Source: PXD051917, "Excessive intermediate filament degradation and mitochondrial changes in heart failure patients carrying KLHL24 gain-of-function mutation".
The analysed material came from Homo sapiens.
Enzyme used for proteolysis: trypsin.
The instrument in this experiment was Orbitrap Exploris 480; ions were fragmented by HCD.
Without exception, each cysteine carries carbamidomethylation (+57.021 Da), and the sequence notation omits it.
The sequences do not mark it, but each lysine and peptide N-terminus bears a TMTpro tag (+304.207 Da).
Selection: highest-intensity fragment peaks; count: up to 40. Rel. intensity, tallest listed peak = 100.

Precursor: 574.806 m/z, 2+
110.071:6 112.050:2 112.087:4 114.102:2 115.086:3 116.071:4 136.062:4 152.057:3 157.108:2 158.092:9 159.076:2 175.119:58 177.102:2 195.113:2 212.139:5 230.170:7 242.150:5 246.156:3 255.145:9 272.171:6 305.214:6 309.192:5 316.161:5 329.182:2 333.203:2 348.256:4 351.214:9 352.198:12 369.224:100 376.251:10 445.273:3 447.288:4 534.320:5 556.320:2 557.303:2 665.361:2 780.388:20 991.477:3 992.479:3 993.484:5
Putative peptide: AASMDPPR, almost certain
Modifications: only the fixed ones
Theoretical neutral mass: 1147.5980 Da
Cleavages seen: 7 of 7
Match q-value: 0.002
From protein: Inverted formin-2 (INF2, Q27J81)
Taxon: Homo sapiens
Observed mass: 1147.597 Da
Stretches of unproven order: none
Fragment ions:
110.071 6 unassigned
112.050 2 unassigned
112.087 4 immonium R-NH3
114.102 2 unassigned
115.086 3 unassigned
116.071 4 unassigned
136.062 4 unassigned
152.057 3 unassigned
157.108 2 y1-H2O
158.092 9 y1-NH3
159.076 2 internal-AS
175.119 58 y1
177.102 2 unassigned
195.113 2 internal-PP
212.139 5 unassigned
230.170 7 unassigned
242.150 5 unassigned
246.156 3 unassigned
255.145 9 y2-NH3
272.171 6 y2
305.214 6 tag ion
309.192 5 unassigned
316.161 5 unassigned
329.182 2 unassigned
333.203 2 unassigned
348.256 4 a1
351.214 9 y3-H2O
352.198 12 y3-NH3
369.224 100 y3
376.251 10 b1
445.273 3 unassigned
447.288 4 b2
534.320 5 b3
556.320 2 unassigned
557.303 2 unassigned
665.361 2 b4
780.388 20 b5
991.477 3 unassigned
992.479 3 unassigned
993.484 5 unassigned